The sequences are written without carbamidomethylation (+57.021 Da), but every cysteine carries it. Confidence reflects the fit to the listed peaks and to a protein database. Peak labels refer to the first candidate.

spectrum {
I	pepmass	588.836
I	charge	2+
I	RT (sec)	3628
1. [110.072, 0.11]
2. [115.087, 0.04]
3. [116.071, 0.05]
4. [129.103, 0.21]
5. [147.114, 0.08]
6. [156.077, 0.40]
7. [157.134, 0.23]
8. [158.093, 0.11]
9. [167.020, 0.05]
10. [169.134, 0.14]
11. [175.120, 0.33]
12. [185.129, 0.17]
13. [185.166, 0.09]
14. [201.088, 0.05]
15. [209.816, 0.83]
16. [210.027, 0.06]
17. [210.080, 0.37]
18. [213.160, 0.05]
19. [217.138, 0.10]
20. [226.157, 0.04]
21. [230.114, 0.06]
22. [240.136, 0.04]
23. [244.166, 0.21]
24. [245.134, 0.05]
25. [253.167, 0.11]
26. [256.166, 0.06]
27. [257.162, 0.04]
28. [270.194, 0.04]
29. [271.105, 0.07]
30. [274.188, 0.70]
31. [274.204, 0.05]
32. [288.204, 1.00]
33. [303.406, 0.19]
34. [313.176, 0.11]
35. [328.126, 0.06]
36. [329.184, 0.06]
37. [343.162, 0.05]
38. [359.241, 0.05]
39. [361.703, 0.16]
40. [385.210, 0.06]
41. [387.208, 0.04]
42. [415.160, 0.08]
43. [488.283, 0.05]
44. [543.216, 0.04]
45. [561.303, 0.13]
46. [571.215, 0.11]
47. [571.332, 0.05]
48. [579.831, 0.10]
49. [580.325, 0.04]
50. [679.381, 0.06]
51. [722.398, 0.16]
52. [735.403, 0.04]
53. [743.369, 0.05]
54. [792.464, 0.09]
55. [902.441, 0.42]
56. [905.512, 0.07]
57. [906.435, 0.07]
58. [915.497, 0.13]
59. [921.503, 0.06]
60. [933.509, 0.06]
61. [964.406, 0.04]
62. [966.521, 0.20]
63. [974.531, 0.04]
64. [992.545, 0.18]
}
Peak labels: no assignments
Best candidate: none found
Observed mass: 1175.657 Da

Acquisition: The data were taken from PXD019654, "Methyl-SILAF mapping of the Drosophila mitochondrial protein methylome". The origin of the sample is Drosophila melanogaster. Protease used: trypsin. Method used for fragmentation: HCD.